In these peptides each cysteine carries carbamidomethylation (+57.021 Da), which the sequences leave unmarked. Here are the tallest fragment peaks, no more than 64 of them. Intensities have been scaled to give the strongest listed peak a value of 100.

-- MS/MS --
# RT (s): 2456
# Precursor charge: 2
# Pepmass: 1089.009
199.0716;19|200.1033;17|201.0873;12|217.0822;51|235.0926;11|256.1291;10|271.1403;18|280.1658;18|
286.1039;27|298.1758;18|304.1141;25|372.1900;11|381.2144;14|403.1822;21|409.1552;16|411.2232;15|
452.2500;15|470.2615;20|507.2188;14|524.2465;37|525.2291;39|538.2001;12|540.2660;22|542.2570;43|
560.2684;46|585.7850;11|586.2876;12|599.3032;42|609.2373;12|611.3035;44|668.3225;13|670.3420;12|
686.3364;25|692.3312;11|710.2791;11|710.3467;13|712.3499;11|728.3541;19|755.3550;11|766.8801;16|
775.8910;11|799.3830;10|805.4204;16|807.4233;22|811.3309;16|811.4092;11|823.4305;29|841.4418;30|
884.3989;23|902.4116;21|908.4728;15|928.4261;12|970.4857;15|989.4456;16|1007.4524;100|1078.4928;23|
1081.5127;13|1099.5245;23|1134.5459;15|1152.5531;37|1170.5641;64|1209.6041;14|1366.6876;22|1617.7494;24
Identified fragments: 235.0926 = y2 +ES, 409.1552 = y4 +SS, 538.2001 = y5 +E, 609.2373 = y6 +A, 710.2791 = y7 +T, 811.3309 = y8 +T, 1007.4524 = y10 +PV, 1078.4928 = y11 +A, 1617.7494 = y16, 200.1033 = b2 +QA, 271.1403 = b3 +A, 560.2684 = b6 +STT, 728.3541 = b8 +PA, 841.4418 = b9 +I, 970.4857 = b10 +E, 1099.5245 = b11 +E, 1170.5641 = b12 +A, 1366.6876 = b14 +PV, 217.0822 = y2-H2O, 304.1141 = y3-H2O, 989.4456 = y10-H2O, 542.2570 = b6-H2O, 710.3467 = b8-H2O, 823.4305 = b9-H2O, 1081.5127 = b11-H2O, 1152.5531 = b12-H2O, 201.0873 = internal EA, 280.1658 = internal PVT-H2O, 298.1758 = internal PVT, 403.1822 = internal TTAE, 411.2232 = internal PAIE, 470.2615 = internal PVTTA, 540.2660 = internal PAIEE, 599.3032 = internal PVTTAE, 611.3035 = internal PAIEEA
ID: QAASTTPAIEEAPVTTAESSES (98%)
Mods: none
Molecular formula: C89H145N23O40
Calculated mass: 2176.0019 Da
Cleavages seen: 14 of 21
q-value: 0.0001
Neutral mass: 2176.003 Da
Order taken from the database: Q1-A2, S4-T6, P7-A8, P13-V14, E21-S22

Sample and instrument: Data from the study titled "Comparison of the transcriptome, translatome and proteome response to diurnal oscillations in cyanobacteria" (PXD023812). The sample is from Synechocystis sp. PCC 6803 substr. GT-I. Recorded for this sample: strain: PCC 6803 substrain GT-I; material: cells; medium: BG-11; setting: turbidostat photobioreactor, artificial day-night light regime, 7% CO2. Peptides were generated by digestion with trypsin. The spectra come from Q Exactive HF, and fragmentation was by HCD.